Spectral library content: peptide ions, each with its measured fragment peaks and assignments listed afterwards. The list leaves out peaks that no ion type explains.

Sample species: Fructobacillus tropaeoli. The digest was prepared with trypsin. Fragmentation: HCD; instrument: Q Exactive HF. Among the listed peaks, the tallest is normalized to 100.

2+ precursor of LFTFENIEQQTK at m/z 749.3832
74.061	5 "Imm-T"
84.045	4 "Imm-E-H2O"
84.081	4 "Imm-K-NH3"
86.097	100 "Imm-L/I"
101.071	4 "Imm-Q"
102.055	3 "Imm-E"
120.081	58 "Imm-F"
129.102	6 "y1-H2O"
130.086	3 "y1-NH3"
147.113	8 "y1"
200.140	8 "internal NI-CO"
216.098	3 "internal EN-CO"
221.128	25 "internal FT-CO"
228.135	18 "internal NI"
231.113	6 "internal FT-H2O"
233.165	63 "a2"
243.132	2 "internal IE"
244.093	3 "internal EN"
248.160	7 "y2"
249.123	18 "internal FT"
257.124	2 "internal QQ"
261.160	34 "b2"
277.118	4 "internal FE"
344.197	10 "b3-H2O"
357.177	2 "internal ENI"
358.208	5 "y3-H2O"
359.192	3 "y3-NH3"
362.209	10 "b3"
376.218	6 "y3"
391.162	2 "internal FEN"
486.269	4 "y4-H2O"
487.252	7 "y4-NH3"
491.267	2 "b4-H2O"
504.276	7 "y4"
633.322	12 "y5"
746.404	3 "y6"
860.450	3 "y7"
Match confidence: 0.99